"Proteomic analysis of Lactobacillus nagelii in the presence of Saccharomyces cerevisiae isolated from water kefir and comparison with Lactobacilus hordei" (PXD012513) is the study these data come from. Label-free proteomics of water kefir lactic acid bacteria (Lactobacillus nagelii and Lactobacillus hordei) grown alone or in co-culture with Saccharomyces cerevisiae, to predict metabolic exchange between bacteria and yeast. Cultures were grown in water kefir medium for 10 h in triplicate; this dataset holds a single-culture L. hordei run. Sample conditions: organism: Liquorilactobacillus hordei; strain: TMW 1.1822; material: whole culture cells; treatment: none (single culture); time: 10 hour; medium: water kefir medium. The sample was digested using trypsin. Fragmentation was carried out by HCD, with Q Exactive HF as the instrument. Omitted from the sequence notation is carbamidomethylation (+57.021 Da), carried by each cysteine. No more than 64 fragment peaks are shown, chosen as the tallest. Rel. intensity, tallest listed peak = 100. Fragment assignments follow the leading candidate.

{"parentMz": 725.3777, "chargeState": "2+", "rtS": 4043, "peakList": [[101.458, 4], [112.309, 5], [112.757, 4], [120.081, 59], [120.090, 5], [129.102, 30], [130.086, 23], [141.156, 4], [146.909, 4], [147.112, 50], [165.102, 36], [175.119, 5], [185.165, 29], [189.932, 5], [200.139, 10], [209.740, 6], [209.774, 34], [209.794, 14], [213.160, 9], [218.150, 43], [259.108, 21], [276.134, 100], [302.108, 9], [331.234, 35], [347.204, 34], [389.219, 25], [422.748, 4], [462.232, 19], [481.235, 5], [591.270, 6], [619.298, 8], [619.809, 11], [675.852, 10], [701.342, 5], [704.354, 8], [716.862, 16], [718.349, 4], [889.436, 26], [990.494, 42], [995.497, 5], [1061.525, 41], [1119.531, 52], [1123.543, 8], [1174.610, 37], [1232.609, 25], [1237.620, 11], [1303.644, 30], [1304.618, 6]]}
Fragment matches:
120.08	imm(F)
1119.53	b9
147.11	y1
218.15	y2
331.23	y3
1303.64	b11
129.10	y1-H2O
185.17	a2
1232.61	b10
130.09	y1-NH3
716.86	precursor-NH3^2
1237.62	y10
675.85	y11^2
200.14	y2-H2O
213.16	b2
619.30	y10^2
1123.54	y9
995.50	y8
701.34	b6
Peptide: VLNQMDRFDLAK (high)
PTMs: none
Explained intensity: 47%
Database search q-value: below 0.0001
Source protein: Probable phosphoketolase (BSQ49_05445, A0A3Q8CC37)
Position in protein: 729-740
Organism: Liquorilactobacillus hordei
Neutral mass: 1448.741 Da
Residues whose order the peaks leave open: M5-D6, R7-D9